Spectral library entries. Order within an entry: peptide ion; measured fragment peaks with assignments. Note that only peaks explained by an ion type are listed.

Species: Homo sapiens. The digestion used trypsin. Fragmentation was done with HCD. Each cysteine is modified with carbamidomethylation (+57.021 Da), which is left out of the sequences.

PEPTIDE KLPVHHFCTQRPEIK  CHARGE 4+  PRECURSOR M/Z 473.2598
(101.071, 941) [imm. Q]
(102.055, 885) [imm. E]
(110.072, 8115) [imm. H]
(120.081, 1219) [imm. F]
(129.102, 10000) [y1-H2O]
(130.086, 2418) [y1-NH3]
(147.113, 2329) [y1]
(169.134, 1943) [int PV-CO]
(197.129, 620) [int PV]
(224.175, 454) [b2-H2O]
(227.102, 447) [int PE]
(237.135, 814) [int VH]
(242.186, 448) [b2]
(257.140, 823) [int HF-CO]
(260.197, 1209) [y2]
(275.125, 1371) [int HH]
(285.135, 838) [int HF]
(334.188, 967) [int PVH]
(484.910, 676) [y11^3]
(658.331, 1384) [y10^2]
(726.859, 803) [y11^2]
(871.496, 590) [y7]
(1031.529, 1298) [y8]
(1178.601, 1082) [y9]
Probability: 0.99

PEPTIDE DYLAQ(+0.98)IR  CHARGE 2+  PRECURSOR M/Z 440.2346
(136.077, 1534) [imm. Y]
(157.135, 209) [int LA-CO]
(158.093, 349) [y1-NH3]
(175.120, 1019) [y1]
(185.128, 347) [int LA]
(201.088, 201) [int AQ(+0.98)]
(251.104, 10000) [a2]
(261.088, 221) [b2-H2O]
(271.178, 583) [y2-NH3]
(279.099, 2028) [b2]
(288.204, 2805) [y2]
(314.171, 348) [int LAQ(+0.98)]
(392.183, 112) [b3]
(417.248, 991) [y3]
(488.285, 4692) [y4]
(601.370, 6118) [y5]
Probability: 0.99

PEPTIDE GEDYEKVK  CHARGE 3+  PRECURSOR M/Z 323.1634
(129.103, 4263) [y1-H2O]
(130.087, 2173) [y1-NH3]
(136.076, 4016) [imm. Y]
(147.113, 2861) [y1]
(159.077, 6182) [a2]
(187.072, 2791) [b2]
(228.172, 575) [y2-H2O]
(246.182, 2455) [y2]
(251.103, 10000) [int DY-CO]
(279.098, 1248) [int DY]
(339.205, 415) [int EKV-H2O]
(356.266, 428) [y3-H2O]
(357.214, 1412) [int EKV]
(374.277, 2461) [y3]
(391.209, 1150) [y6^2]
(485.310, 2324) [y4-H2O]
(503.321, 6138) [y4]
(520.277, 534) [int YEKV]
Probability: 0.99